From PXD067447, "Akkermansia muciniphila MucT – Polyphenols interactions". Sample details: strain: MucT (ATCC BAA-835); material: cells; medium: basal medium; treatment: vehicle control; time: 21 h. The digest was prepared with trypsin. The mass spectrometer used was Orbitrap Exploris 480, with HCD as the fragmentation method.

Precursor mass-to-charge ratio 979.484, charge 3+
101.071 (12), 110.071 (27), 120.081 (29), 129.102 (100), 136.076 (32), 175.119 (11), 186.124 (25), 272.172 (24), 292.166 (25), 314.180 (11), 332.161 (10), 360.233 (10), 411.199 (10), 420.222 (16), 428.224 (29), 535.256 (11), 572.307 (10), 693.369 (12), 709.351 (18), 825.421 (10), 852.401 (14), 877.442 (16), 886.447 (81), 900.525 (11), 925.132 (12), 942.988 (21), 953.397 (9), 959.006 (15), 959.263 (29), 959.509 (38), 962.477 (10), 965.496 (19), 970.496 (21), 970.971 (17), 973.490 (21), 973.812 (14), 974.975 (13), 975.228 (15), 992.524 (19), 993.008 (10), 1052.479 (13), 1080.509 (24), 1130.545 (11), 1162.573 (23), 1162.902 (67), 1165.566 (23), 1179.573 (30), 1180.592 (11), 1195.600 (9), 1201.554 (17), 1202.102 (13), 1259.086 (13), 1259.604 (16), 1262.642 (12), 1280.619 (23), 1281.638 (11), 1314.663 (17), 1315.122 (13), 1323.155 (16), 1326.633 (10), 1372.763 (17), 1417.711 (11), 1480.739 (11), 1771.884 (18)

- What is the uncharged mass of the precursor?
  By the relation M = (m/z − 1.00728) × 3, M is 2935.430 Da.

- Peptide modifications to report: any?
  No, none.

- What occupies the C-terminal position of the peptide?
  R (arginine).

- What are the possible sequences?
  YKQDSCDIVIPSGLHTVDIFVENMGR
Confidence: very strong

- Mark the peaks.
  101.071 (Imm-Q), 110.071 (Imm-H), 120.081 (Imm-F), 136.076 (Imm-Y), 175.119 (y1), 292.166 (b2), 420.222 (b3), 535.256 (b4), 709.351 (y12^2+), 852.401 (y7), 877.442 (y16-18^2+), 886.447 (y16^2+), 925.132 (y25^3+), 942.988 (y17^2+), 953.397 (b8), 965.496 (y8), 973.490 (parent-18^3+), 973.812 (parent-17^3+), 992.524 (y18^2+), 1052.479 (b9), 1080.509 (y9), 1162.573 (y10-17), 1165.566 (b10), 1179.573 (y10), 1259.086 (y23^2+), 1262.642 (y11-18), 1280.619 (y11), 1323.155 (y24^2+), 1417.711 (y12), 1771.884 (y16)